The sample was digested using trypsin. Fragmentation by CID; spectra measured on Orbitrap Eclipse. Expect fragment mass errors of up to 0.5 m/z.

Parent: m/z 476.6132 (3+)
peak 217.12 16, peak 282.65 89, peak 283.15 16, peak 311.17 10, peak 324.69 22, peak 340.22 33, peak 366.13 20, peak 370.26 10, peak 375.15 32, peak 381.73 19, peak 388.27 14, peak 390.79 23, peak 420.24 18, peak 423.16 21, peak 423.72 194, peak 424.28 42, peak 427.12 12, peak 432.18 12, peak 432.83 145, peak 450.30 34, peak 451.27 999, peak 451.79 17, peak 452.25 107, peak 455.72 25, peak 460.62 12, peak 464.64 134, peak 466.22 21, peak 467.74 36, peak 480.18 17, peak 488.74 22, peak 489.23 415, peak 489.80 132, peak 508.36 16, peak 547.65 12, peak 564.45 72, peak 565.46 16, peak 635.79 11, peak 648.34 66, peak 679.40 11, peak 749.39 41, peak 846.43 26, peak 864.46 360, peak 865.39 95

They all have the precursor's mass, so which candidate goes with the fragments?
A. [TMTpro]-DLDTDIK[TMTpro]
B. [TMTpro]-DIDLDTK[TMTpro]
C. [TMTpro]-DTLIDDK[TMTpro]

The answer is [TMTpro]-DLDTDIK[TMTpro], option A. Match counts for b and y ions: 10 for A, 4 for B and 2 for C.

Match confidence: 99%
Fragment assignments:
ion	m/z
y1	451.27
b6²⁺	489.23
b5	864.46
b5-H2O²⁺	423.72
b5²⁺	432.83
b5 isotope	865.39
y2²⁺	282.65
y2	564.45
b3	648.34
b4	749.39
y3²⁺	340.22
b4²⁺	375.15
b5-H2O	846.43
y4²⁺	390.79
b3²⁺	324.69
y2 isotope	565.46